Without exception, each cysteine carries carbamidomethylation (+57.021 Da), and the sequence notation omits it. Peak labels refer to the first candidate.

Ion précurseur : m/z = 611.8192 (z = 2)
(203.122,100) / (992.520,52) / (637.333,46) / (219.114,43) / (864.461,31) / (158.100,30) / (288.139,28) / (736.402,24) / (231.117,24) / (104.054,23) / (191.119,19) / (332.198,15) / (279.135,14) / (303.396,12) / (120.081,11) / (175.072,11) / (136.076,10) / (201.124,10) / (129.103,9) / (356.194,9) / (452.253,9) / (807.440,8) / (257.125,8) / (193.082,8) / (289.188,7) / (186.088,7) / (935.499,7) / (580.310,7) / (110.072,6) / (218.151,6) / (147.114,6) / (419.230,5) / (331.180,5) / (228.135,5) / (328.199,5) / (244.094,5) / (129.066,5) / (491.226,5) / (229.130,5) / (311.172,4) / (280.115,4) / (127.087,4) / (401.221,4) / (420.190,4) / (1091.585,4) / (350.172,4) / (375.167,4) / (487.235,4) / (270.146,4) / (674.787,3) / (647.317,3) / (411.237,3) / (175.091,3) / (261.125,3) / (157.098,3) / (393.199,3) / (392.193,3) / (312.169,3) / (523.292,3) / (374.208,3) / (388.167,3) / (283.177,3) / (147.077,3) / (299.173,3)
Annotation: 147.114 -> y1 +K | 218.151 -> y2 +A | 289.188 -> y3 +A | 452.253 -> y4 +Y | 523.292 -> y5 +A | 580.310 -> y6 +G | 637.333 -> y7 +G | 736.402 -> y8 +V | 807.440 -> y9 +A | 864.461 -> y10 +G | 935.499 -> y11 +A | 992.520 -> y12 +G | 1091.585 -> y13 +V | 231.117 -> b2 +MV | 288.139 -> b3 +G | 487.235 -> b6 +AGA | 129.103 -> y1-H2O | 201.124 -> y2-NH3 | 203.122 -> a2 | 129.066 -> internal-GA | 157.098 -> internal-VG | 186.088 -> internal-GAG | 228.135 -> internal-VGA | 257.125 -> internal-GAGA | 299.173 -> internal-AGAV | 104.054 -> imm. M | 136.076 -> imm. Y
ID: MVGAGAVGGAYAAK - 99%
Mods: none
Explained intensity: 62%
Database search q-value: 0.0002
Measured neutral mass: 1221.624 Da
Order taken from the database: none

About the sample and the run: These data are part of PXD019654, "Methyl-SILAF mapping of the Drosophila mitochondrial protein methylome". Organism: Drosophila melanogaster. Digestion protease: trypsin. The fragments were produced by HCD.